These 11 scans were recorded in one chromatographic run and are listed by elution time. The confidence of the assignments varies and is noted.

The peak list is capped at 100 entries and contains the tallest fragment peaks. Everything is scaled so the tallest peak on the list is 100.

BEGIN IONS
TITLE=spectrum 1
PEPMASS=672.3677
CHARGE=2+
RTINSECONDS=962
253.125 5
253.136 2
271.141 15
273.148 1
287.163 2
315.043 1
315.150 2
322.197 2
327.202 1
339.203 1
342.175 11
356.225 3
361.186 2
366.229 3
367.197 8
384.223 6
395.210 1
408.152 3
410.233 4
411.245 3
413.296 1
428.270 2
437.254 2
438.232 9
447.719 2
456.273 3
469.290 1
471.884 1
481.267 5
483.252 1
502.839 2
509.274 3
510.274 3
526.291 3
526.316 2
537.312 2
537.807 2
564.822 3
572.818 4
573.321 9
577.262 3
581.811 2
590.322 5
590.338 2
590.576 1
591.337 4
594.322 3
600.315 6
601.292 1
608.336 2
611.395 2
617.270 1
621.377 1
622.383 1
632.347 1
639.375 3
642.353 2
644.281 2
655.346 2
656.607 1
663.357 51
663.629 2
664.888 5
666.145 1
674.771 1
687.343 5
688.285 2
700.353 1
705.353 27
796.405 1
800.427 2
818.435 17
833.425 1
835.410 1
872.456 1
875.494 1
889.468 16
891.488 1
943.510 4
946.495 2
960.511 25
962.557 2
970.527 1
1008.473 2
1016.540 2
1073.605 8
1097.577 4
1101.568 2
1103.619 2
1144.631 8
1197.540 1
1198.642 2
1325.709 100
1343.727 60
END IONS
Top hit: unknown
Observed mass: 1342.721 Da

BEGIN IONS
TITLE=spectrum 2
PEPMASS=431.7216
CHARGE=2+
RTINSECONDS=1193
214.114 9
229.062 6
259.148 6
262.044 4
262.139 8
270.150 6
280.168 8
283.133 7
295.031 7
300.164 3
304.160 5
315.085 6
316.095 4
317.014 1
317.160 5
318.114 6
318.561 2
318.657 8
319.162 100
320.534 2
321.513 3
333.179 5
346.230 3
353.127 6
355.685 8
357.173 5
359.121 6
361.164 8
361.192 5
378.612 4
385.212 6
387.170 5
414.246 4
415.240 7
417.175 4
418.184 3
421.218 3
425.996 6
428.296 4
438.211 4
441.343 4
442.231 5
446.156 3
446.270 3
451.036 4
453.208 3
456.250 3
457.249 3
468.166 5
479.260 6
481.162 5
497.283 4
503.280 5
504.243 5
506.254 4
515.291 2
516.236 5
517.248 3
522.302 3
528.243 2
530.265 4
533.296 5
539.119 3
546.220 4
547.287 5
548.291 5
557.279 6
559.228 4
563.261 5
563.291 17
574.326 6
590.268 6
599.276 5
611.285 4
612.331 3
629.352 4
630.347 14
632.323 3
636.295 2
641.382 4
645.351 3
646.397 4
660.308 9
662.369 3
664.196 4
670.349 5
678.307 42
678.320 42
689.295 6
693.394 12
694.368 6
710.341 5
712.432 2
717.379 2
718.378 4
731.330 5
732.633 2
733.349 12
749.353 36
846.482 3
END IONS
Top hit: LADMIDGK
Estimated confidence: toss-up
Observed mass: 861.429 Da
Interpreted peaks: 319.162 (y3) | 678.307 (y6) | 749.353 (y7) | 563.291 (y5) | 660.308 (y6-18) | 318.114 (int(ADM)) | 731.330 (y7-18)

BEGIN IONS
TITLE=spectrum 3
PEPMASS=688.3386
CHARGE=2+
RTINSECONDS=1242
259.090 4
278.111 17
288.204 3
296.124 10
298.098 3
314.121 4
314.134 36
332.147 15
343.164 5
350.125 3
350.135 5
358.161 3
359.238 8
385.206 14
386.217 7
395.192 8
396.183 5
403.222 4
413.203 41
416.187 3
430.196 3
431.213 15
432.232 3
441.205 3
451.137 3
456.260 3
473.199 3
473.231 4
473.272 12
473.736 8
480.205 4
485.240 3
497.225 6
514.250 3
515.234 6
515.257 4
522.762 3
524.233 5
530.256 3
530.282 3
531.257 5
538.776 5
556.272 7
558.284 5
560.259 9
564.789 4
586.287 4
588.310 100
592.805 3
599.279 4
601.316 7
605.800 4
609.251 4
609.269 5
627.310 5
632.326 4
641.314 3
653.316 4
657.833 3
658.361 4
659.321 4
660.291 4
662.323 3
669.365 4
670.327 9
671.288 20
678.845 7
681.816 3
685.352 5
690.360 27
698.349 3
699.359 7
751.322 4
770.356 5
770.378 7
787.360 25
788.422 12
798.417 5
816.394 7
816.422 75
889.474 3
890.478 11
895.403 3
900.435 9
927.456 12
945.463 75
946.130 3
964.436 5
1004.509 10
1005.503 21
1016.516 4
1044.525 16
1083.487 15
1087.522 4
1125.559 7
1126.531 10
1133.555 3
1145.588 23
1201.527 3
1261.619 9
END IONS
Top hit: no reliable match
Observed mass: 1374.663 Da

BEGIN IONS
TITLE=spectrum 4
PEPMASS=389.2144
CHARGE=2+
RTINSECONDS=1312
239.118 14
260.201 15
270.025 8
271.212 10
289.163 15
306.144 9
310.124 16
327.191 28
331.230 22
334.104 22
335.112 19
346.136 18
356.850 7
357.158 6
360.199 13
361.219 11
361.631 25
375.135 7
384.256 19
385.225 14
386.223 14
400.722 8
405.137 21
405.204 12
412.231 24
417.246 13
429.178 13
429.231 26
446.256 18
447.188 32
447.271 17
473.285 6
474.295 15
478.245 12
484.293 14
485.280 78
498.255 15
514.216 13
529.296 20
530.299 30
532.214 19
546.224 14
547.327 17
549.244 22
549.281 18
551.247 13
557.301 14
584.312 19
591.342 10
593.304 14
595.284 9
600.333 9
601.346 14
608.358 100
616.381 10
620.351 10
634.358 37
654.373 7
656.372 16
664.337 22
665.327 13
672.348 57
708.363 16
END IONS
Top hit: LAM(+15.99)DALK
Estimated confidence: likely
Observed mass: 776.414 Da
Interpreted peaks: 447.188 (b4) | 429.231 (y4-17) | 664.337 (y6) | 331.230 (y3) | 529.296 (y5-64) | 446.256 (y4) | 260.201 (y2) | 593.304 (y5) | 429.178 (b4-18) | 600.333 (y6-64)

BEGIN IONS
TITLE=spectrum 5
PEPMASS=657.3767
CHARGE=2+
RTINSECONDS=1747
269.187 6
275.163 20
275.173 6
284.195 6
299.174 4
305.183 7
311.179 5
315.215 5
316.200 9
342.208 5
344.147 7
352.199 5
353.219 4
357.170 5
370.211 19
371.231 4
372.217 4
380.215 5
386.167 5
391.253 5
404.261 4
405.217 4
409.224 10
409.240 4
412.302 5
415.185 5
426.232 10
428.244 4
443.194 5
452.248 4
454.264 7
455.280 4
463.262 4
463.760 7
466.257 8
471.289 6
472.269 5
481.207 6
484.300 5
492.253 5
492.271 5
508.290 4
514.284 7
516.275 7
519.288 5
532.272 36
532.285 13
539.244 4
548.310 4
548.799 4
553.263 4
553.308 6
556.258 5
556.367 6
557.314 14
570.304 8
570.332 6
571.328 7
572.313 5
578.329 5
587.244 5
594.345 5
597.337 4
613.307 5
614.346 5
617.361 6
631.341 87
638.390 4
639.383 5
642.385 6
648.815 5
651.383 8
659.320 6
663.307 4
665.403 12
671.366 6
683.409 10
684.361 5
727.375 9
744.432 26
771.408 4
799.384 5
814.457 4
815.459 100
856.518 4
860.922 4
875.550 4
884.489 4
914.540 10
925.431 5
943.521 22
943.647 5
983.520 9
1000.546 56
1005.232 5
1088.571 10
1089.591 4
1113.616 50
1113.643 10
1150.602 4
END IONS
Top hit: no confident match
Observed mass: 1312.739 Da

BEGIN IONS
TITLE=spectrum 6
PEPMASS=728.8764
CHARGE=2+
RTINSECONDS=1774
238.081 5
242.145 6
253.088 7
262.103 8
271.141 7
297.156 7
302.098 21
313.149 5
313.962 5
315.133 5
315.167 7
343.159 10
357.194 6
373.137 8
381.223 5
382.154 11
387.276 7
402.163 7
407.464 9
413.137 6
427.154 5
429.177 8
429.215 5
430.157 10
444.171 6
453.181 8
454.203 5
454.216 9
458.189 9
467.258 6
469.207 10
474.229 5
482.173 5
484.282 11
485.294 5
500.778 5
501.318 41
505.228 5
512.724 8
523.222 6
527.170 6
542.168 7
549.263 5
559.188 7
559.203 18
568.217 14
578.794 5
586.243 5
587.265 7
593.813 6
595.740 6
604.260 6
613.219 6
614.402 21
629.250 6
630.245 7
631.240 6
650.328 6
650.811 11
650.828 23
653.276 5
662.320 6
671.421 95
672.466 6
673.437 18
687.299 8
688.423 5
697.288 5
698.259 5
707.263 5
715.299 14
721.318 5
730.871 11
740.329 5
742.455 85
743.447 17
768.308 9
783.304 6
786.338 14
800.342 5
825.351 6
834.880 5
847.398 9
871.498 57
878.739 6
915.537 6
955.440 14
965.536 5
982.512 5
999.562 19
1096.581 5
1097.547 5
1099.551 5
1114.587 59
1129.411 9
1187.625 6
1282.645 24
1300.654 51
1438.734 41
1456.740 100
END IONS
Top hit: no reliable match
Observed mass: 1455.738 Da
Seems to contain ions of: GVNADQEAGINIVR/2 at m/z 728.37, with 271.141 (b3) | 501.318 (y4) | 614.402 (y5) | 671.421 (y6) | 742.455 (y7) | 871.498 (y8) | 999.562 (y9) | 1114.587 (y10)

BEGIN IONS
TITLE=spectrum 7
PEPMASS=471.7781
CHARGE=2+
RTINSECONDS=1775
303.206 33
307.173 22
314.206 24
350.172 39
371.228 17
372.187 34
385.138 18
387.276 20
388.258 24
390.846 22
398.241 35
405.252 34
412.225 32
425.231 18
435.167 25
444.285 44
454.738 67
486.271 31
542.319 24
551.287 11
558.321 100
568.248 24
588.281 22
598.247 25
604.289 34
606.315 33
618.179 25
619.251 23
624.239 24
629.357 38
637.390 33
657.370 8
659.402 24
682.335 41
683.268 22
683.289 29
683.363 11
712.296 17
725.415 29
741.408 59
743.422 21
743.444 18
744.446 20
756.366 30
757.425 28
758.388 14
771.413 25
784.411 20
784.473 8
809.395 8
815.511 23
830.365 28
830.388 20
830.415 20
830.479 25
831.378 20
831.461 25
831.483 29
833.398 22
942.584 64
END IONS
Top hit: no confident match
Observed mass: 941.542 Da

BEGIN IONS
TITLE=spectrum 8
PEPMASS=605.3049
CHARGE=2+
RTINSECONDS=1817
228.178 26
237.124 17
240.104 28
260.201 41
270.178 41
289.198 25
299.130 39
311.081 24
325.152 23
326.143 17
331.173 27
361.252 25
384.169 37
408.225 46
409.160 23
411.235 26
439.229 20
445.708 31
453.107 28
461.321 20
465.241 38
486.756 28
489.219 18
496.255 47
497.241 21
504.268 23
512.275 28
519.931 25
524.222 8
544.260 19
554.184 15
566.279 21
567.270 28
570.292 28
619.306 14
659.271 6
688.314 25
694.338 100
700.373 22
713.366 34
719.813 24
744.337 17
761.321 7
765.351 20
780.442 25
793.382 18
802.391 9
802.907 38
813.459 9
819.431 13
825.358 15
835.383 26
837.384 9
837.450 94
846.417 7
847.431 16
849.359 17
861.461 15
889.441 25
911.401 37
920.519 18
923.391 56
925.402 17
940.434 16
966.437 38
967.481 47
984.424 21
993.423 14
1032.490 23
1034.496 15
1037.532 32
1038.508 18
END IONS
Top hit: no confident match
Observed mass: 1208.595 Da

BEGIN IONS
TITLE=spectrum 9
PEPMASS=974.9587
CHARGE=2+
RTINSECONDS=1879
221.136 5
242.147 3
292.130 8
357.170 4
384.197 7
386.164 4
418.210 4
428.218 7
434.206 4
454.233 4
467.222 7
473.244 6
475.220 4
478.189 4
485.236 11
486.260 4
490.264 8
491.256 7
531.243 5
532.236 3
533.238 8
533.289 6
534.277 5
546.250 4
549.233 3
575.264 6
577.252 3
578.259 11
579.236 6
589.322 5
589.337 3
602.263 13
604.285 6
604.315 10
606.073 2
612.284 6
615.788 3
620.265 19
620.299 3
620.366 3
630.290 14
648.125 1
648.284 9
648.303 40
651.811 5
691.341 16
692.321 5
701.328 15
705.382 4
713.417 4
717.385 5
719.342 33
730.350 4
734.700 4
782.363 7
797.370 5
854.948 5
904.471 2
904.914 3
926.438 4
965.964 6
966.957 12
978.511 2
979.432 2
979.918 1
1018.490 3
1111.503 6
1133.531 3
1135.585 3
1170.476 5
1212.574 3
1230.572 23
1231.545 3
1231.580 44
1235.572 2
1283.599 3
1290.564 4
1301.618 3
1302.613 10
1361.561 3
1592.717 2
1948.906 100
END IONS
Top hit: not identified
Observed mass: 1947.903 Da
Seems to contain ions of: AAVDAGYAPNDWQVGQTGK/2 at m/z 974.46, with 485.236 (b6) | 490.264 (y5) | 648.303 (b7) | 717.385 (y7) | 1018.490 (y9) | 1231.545 (b12)

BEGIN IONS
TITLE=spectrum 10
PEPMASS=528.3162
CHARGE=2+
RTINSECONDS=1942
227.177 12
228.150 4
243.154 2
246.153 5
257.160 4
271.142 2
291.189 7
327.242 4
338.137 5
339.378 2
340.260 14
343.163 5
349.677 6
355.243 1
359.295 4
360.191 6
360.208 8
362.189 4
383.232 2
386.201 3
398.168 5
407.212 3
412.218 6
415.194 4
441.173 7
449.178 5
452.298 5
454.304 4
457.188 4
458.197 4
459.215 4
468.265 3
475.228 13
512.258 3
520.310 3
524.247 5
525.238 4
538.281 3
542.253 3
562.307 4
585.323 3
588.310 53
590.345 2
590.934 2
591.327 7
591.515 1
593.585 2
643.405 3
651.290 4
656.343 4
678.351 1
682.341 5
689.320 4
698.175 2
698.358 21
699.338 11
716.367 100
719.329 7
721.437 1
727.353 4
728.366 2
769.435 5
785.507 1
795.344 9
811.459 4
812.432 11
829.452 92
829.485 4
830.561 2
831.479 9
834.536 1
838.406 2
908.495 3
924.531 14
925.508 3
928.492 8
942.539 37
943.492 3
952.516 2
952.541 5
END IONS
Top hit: no peptide assigned
Observed mass: 1054.618 Da

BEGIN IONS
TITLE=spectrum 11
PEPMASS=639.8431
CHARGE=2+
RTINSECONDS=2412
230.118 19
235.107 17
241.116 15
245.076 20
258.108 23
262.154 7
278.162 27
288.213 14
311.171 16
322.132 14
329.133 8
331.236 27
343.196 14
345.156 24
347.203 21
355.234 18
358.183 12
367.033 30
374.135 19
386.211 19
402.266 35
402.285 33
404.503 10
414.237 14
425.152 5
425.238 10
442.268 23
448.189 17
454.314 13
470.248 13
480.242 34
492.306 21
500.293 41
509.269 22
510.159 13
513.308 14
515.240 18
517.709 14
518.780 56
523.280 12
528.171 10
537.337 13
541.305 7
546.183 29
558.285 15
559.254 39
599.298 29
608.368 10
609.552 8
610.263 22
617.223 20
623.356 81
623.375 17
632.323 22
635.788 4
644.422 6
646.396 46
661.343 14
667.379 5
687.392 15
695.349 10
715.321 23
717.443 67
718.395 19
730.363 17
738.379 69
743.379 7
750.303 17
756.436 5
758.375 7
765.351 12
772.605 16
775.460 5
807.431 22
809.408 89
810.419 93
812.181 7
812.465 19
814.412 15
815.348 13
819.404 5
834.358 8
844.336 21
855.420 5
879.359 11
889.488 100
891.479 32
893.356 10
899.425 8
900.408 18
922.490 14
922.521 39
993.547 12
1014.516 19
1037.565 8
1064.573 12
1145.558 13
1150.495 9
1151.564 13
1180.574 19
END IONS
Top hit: none found
Observed mass: 1277.672 Da

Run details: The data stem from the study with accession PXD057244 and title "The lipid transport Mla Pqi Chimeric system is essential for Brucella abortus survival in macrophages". The biological material was derived from Brucella abortus. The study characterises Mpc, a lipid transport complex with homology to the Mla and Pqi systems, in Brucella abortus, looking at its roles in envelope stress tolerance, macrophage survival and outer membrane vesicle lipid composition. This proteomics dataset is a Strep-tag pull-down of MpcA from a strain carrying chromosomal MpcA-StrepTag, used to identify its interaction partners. The sample: material: cell lysate; extract: Strep-tag affinity pull-down of MpcA (MagStrep XT beads). Digested with trypsin. The mass spectrometer was timsTOF Pro.